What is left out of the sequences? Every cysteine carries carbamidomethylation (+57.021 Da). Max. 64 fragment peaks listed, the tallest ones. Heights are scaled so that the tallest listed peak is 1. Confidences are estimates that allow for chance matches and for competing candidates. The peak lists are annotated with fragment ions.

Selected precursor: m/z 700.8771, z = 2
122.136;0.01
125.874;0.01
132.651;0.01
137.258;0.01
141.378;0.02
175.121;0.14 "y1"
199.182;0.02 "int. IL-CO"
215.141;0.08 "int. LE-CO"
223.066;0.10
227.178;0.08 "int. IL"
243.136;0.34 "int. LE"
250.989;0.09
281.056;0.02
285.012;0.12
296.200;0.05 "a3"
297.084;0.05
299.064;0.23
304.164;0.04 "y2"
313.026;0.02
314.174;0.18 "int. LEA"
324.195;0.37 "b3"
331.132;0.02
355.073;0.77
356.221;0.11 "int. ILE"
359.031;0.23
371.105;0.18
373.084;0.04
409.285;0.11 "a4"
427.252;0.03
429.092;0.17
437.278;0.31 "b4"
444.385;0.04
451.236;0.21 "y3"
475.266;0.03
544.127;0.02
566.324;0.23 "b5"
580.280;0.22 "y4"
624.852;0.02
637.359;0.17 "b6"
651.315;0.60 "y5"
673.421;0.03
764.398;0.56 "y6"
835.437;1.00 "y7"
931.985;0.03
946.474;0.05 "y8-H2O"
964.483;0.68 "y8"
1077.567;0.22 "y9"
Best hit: [-17.0265]-QVILEALAEFER, 99%
Elemental formula: C64H101N15O20 | Monoisotopic mass: 1399.7347 Da | Bonds covered: 9 of 11 | Protein: Astacin-like metalloendopeptidase (ASTL, Q6HA08) | Position in protein: 118-129 | Organism: Homo sapiens | Residues the ladder does not order: Q1-I3

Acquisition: The sample was obtained from Homo sapiens. The sample was digested using trypsin. For these spectra the fragmentation method was HCD.